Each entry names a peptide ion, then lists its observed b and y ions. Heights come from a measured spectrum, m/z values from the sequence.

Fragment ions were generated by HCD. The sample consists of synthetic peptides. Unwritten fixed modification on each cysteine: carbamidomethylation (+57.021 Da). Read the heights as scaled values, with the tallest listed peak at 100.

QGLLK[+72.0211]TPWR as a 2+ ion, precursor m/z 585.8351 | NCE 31
559.299 [100] y4, 759.415 [84] y5, 458.251 [73] y3, 872.499 [55] y6, 299.171 [45] b3
175.119 [44] y1, 985.583 [28] y7, 186.087 [25] b2, 1042.604 [17] y8, 412.255 [10] b4
436.753 [7] y6(2+), 361.198 [7] y2, 380.211 [4] y5(2+), 493.295 [3] y7(2+), 996.551 [1] b8
612.372 [1] b5, 713.419 [1] b6

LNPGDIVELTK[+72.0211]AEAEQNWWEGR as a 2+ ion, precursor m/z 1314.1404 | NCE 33
232.140 [100] y2, 1375.603 [89] y11, 547.262 [85] y4, 175.119 [82] y1, 733.342 [67] y5
228.134 [62] b2, 1104.486 [61] y8, 1175.523 [60] y9, 361.183 [47] y3, 497.235 [46] b5

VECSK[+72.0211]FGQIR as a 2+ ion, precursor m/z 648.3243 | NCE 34
620.352 [100] y5, 907.500 [76] y7, 473.283 [69] y4, 820.468 [45] y6, 229.118 [35] b2
175.119 [21] y1, 288.203 [11] y2, 416.262 [7] y3, 410.737 [3] y6(2+), 454.253 [2] y7(2+)
880.387 [1] b7

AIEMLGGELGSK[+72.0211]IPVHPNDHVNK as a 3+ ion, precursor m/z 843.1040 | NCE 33
1156.586 [100] y10, 314.171 [68] b3, 185.128 [53] b2, 823.406 [51] y7, 445.212 [24] b4
985.508 [24] y18(2+), 960.465 [18] y8, 497.283 [16] y4, 261.156 [13] y2, 1269.670 [12] y11
807.423 [11] y14(2+), 578.797 [10] y10(2+), 863.965 [7] y15(2+), 672.339 [7] b7, 956.997 [7] y17(2+)
147.113 [6] y1, 1613.839 [6] y14, 1042.050 [6] y19(2+), 360.224 [5] y3, 778.913 [4] y13(2+)
726.353 [4] y6, 612.310 [4] y5, 1059.533 [3] y9, 558.296 [3] b5, 801.381 [3] b8
480.736 [3] y8(2+), 1107.570 [3] y20(2+), 1469.786 [2] y12, 1556.818 [2] y13, 735.397 [2] y12(2+)
635.339 [2] y11(2+), 615.317 [2] b6, 1172.092 [2] y21(2+), 928.487 [2] y16(2+)

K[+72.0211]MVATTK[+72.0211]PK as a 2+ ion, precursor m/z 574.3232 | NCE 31
244.166 [100] y2, 816.483 [54] y7, 717.414 [45] y6, 147.113 [40] y1, 332.164 [38] b2
431.232 [24] b3, 646.377 [18] y5, 947.523 [9] y8, 502.269 [6] b4, 545.329 [5] y4
444.282 [3] y3, 452.744 [1] b7(2+), 1001.534 [1] b8, 603.317 [1] b5

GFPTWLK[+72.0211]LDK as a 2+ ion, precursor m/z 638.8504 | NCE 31
536.805 [100] y8(2+), 874.503 [75] y6, 975.551 [67] y7, 1072.604 [50] y8, 688.424 [37] y5
575.340 [30] y4, 375.224 [24] y3, 147.113 [24] y1, 262.140 [21] y2, 205.097 [18] b2
610.340 [5] y9(2+), 437.755 [4] y6(2+)

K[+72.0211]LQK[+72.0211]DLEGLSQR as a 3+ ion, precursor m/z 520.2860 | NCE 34
560.315 [100] y5, 390.210 [57] y3, 689.358 [47] y6, 757.409 [44] b5, 175.119 [25] y1
442.266 [23] b3, 314.207 [15] b2, 503.294 [13] y4, 642.382 [13] b4, 379.208 [12] b5(2+)
303.178 [7] y2, 870.493 [6] b6, 802.442 [5] y7, 321.695 [4] b4(2+), 1056.557 [3] b8
917.469 [2] y8, 252.150 [2] y4(2+), 500.271 [1] b7(2+)

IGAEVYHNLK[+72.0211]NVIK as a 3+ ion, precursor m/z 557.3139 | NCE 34
778.925 [100] y13(2+), 900.551 [70] y7, 1037.610 [70] y8, 171.113 [58] b2, 147.113 [55] y1
260.197 [49] y2, 519.309 [47] y8(2+), 1200.674 [43] y9, 600.840 [32] y9(2+), 673.424 [23] y5
786.508 [22] y6, 750.414 [22] y12(2+), 473.308 [21] y4, 884.426 [19] b8, 650.375 [17] y10(2+)
714.896 [15] y11(2+), 242.150 [13] b3, 359.265 [10] y3, 1410.738 [10] b12, 371.193 [5] b4
1197.626 [2] b10

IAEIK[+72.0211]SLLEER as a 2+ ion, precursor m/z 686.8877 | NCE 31
746.404 [100] y6, 946.520 [86] y7, 185.128 [81] b2, 314.171 [79] b3, 1059.604 [55] y8
1188.647 [38] y9, 546.288 [34] y4, 175.119 [34] y1, 433.204 [24] y3, 304.162 [22] y2
659.372 [21] y5, 1259.684 [14] y10, 427.255 [11] b4, 473.764 [10] y7(2+), 627.371 [5] b5
714.403 [2] b6, 630.346 [2] y10(2+), 1069.614 [1] b9, 940.571 [1] b8, 1198.656 [1] b10
827.487 [1] b7, 414.247 [1] b7(2+)

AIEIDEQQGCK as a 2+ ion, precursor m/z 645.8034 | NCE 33
864.352 [100] y7, 1106.478 [86] y9, 185.128 [83] b2, 977.436 [68] y8, 314.171 [39] b3
749.325 [37] y6, 364.165 [35] y3, 492.223 [22] y4, 147.113 [17] y1, 620.282 [15] y5
307.143 [11] y2, 489.221 [2] y8(2+), 427.255 [2] b4

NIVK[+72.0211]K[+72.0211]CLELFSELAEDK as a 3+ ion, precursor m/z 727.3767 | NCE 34
791.378 [100] y7, 938.447 [95] y8, 228.134 [50] b2, 462.219 [49] y4, 1051.531 [46] y9
727.435 [45] b5, 262.140 [38] y2, 575.304 [36] y5, 527.319 [28] b4, 704.346 [24] y6
1180.573 [24] y10, 327.203 [23] b3, 391.182 [22] y3, 147.113 [12] y1, 364.221 [8] b5(2+)
1293.657 [7] y11, 1033.540 [2] y16(2+)